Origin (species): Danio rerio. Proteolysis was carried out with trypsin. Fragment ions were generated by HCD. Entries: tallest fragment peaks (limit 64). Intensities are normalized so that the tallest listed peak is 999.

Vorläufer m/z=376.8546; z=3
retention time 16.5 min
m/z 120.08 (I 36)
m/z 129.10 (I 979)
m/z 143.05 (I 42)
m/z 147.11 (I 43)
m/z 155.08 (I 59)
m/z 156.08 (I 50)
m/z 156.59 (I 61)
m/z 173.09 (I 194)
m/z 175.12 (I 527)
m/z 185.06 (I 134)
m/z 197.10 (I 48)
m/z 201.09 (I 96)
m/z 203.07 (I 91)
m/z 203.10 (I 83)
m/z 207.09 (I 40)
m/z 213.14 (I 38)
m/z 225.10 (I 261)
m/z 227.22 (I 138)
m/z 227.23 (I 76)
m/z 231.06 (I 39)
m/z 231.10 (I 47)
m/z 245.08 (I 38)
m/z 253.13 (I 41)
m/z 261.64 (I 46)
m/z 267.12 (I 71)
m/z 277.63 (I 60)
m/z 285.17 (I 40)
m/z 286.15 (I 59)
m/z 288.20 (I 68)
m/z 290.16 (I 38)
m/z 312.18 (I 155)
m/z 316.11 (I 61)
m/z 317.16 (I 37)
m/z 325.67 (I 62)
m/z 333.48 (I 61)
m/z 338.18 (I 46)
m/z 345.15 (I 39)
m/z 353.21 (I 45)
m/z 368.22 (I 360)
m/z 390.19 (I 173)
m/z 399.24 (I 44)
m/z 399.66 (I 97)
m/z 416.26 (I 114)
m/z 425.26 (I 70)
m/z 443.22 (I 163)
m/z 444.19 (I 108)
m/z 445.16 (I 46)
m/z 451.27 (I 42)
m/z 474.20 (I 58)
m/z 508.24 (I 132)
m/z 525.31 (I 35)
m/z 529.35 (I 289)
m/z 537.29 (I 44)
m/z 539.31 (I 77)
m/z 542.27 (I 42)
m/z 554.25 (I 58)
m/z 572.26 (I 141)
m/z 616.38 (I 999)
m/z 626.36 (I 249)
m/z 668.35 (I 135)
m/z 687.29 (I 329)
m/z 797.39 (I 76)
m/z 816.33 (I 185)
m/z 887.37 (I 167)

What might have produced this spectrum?
LKAEDEMHR
Confidence in the match: almost certain

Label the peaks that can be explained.
175.12: y1 | 687.29: y5 | 816.33: y6 | 887.37: y7 | 443.22: y3 | 312.18: y2 | 572.26: y4 | 508.24: y8(2+) | 444.19: y7(2+) | 399.66: y6-H2O(2+) | 156.59: y2(2+) | 316.11: internal AED | 277.63: y4-H2O(2+) | 554.25: y4-H2O | 445.16: internal AEDE

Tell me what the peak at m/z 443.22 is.
That's y3 at m/z 443.22, in other words the last 3 residues (MHR), charge 1+.

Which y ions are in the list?
y1, y2, y3, y4, y5, y6, y7 and y8.

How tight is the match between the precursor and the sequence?
Compared with the calculated m/z (376.8537), the error amounts to +2.3 ppm.

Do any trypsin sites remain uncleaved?
Number missed: 1, directly after K2.